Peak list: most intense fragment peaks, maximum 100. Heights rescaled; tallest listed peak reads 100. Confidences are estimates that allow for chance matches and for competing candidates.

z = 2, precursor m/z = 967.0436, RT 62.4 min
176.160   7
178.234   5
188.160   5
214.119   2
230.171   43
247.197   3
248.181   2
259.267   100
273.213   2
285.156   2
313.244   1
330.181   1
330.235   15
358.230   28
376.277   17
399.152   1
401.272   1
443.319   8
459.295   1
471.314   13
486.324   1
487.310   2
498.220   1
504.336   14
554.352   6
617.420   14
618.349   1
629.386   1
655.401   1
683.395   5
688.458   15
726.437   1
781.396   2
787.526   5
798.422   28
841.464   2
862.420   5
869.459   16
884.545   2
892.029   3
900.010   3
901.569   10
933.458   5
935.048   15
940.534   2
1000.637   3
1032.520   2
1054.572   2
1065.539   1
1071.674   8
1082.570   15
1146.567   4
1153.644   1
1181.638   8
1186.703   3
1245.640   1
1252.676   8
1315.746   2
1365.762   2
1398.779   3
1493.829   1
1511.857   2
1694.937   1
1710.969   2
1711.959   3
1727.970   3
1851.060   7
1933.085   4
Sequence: [TMT6plex]-QLM[Oxidation]EDAVNVALQK[TMT6plex]
Estimated probability: 99%
Other candidates: nothing close
Modified residues: a TMT 6/10/11-plex tag on the N-terminus, oxidation on M3 and a TMT 6/10/11-plex tag on K13 | Formula: C78[13C]8H147N19[15N]2O26S | Calculated mass: 1932.0756 Da | Error: -1.5 ppm | Bond coverage: 12 of 12 | Protein: Stage V sporulation protein AD (spoVAD, P40869) | Protein positions: 57-69 | Organism: Bacillus subtilis | Measured neutral mass: 1932.073 Da | Order not fixed by the main ion series: none
Identified fragments: 376.277 = y(1), 504.336 = y(2), 617.420 = y(3), 688.458 = y(4), 787.526 = y(5), 901.569 = y(6), 1000.637 = y(7), 1071.674 = y(8), 1186.703 = y(9), 1315.746 = y(10), 358.230 = b(1), 471.314 = b(2), 618.349 = b(3), 862.420 = b(5), 933.458 = b(6), 1032.520 = b(7), 1146.567 = b(8), 1245.640 = b(9), 486.324 = y(2)-H2O, 487.310 = y(2)-NH3, 884.545 = y(6)-NH3, 1398.779 = y(11)-CH4SO, 1511.857 = y(12)-CH4SO, 554.352 = b(3)-CH4SO, 683.395 = b(4)-CH4SO, 798.422 = b(5)-CH4SO, 869.459 = b(6)-CH4SO, 1082.570 = b(8)-CH4SO, 1181.638 = b(9)-CH4SO, 1252.676 = b(10)-CH4SO, 1365.762 = b(11)-CH4SO, 1493.829 = b(12)-CH4SO, 330.235 = a(1), 443.319 = a(2), 935.048 = precursor-CH4SO++, 1933.085 = precursor, 285.156 = internal AVN, 230.171 = cleaved tag

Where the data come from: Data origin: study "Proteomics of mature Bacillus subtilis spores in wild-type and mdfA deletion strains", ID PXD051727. The sample under study is from Bacillus subtilis PY79. Conditions of this sample: strain: PY79; material: mature spores; extract: high pH reversed-phase peptide fraction; fraction: 4. Peptides were produced with trypsin as the protease. Recorded on Orbitrap Fusion.